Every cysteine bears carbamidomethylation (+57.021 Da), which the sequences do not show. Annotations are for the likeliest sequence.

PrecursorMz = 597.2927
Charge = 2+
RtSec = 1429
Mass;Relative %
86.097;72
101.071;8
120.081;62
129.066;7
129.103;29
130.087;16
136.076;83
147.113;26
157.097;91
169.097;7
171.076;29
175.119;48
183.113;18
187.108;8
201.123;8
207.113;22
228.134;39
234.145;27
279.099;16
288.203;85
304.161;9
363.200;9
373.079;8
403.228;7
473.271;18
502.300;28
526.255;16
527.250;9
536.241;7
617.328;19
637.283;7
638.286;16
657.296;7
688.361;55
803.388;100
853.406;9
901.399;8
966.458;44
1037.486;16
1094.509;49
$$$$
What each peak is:
y1 +R 175.119
y2 +I 288.203
y3 +D 403.228
y4 +V 502.300
y5 +D 617.328
y6 +A 688.361
y7 +D 803.388
y8 +Y 966.458
y9 +A 1037.486
y10 +G 1094.509
b2 +VG 157.097
b3 +A 228.134
a2 129.103
int(GA-28) 101.071
int(GA) 129.066
int(YD) 279.099
Imm-L/I 86.097
Imm-Y 136.076
Best hit: VGAYDADVDIR (confidence 99%)
Chemical formula: C51H80N14O19
Share of listed intensity explained: 70%
Protein's organism: Homo sapiens
Measured neutral mass: 1192.571 Da
Stretches of unproven order: none

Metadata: Sample species: Homo sapiens. Recorded for this sample: run type: fraction series; strain: Hep3B; material: cells; health: hepatocellular carcinoma; method: Q Exactive, data-dependent LC-MS/MS; fraction: fraction 18. The spectra were recorded with HCD fragmentation.